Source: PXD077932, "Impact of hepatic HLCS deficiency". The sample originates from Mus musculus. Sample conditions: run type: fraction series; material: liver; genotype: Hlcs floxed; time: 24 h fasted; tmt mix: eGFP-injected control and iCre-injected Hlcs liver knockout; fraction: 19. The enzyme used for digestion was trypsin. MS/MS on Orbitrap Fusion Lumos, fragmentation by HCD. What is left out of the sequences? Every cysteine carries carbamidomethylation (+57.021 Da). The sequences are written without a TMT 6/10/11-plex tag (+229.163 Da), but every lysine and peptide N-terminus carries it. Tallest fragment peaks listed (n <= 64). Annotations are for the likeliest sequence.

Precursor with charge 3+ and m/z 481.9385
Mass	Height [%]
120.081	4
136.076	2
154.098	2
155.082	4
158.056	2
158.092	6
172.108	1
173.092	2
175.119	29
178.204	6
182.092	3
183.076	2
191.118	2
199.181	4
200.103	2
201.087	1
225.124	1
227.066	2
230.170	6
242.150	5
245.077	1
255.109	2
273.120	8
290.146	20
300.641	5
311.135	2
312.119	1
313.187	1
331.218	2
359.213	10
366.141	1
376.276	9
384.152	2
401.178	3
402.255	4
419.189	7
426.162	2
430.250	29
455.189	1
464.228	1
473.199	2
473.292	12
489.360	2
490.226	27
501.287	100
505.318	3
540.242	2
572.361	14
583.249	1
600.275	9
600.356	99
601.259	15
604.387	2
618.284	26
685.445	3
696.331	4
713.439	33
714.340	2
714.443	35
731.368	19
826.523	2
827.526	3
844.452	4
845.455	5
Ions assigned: 175.119 = y1, 290.146 = y2, 419.189 = y3, 490.226 = y4, 618.284 = y5, 731.368 = y6, 844.452 = y7, 359.213 = b1, 430.250 = b2, 501.287 = b3, 600.356 = b4, 713.439 = b5, 826.523 = b6, 158.092 = y1-NH3, 273.120 = y2-NH3, 401.178 = y3-H2O, 473.199 = y4-NH3, 600.275 = y5-H2O, 601.259 = y5-NH3, 300.641 = y5-H2O^2, 714.340 = y6-NH3, 331.218 = a1, 402.255 = a2, 473.292 = a3, 572.361 = a4, 685.445 = a5, 172.108 = internal QA-CO, 173.092 = internal AE-CO, 183.076 = internal AE-H2O, 200.103 = internal QA, 201.087 = internal AE, 227.066 = internal ED-H2O, 242.150 = internal LQ, 245.077 = internal ED, 313.187 = internal LQA, 230.170 = cleaved tag
Top candidate: EAAVLLQAEDR
Match confidence: almost certain, 99%
Mods: only the fixed ones
Molecular formula: C59[13C]4H107N16[15N]O21
Monoisotopic mass: 1442.7932 Da
Error: +0.3 ppm
Explained intensity: 83%
Bonds covered: 10 of 10
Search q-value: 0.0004
Protein's organism: Mus musculus
Observed mass: 1442.794 Da
Residues whose order the peaks leave open: none